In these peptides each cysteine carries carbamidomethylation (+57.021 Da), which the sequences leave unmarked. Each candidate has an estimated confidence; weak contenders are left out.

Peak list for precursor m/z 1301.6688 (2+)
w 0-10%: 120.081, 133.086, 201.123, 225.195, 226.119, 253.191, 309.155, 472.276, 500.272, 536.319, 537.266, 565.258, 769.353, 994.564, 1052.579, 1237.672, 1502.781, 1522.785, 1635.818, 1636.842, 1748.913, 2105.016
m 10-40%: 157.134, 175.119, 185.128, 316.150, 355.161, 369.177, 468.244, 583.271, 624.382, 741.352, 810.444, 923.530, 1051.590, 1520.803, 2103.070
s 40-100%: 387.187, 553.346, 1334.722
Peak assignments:
y1: 175.12
y5: 553.35
y6: 624.38
y8: 810.44
y9: 923.53
y10: 994.56
y11: 1051.59
y12: 1237.67
y13: 1334.72
y14: 1520.80
y15: 1635.82
y16: 1748.91
y20: 2103.07
b2: 185.13
b4: 387.19
b5: 500.27
y5-NH3: 536.32
y14-H2O: 1502.78
b4-H2O: 369.18
a2: 157.13
a5: 472.28
int LS: 201.12
int PGA: 226.12
int LSD: 316.15
int PGAE: 355.16
int PGAEL: 468.24
int PGAELD: 583.27
Likeliest peptide: ALSDIPGAELDWPWGALGEAPPALR (secure, 99%)
Mods: none
Share of listed intensity explained: 86%
From protein: Probable cytosolic Fe-S cluster assembly factor GL21135 (LOC118266622, A0A2H1WWT0)
Position in protein: 291-315
Protein's organism: Spodoptera frugiperda
Measured neutral mass: 2601.323 Da

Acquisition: Species in the dataset: Spodoptera frugiperda and Trichoplusia ni. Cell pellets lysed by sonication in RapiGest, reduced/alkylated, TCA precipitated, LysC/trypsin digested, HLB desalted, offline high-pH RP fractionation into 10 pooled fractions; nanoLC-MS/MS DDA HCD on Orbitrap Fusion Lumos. Enzyme: trypsin. Fragment peaks have been charge-reduced to 1+ wherever their charge could be determined.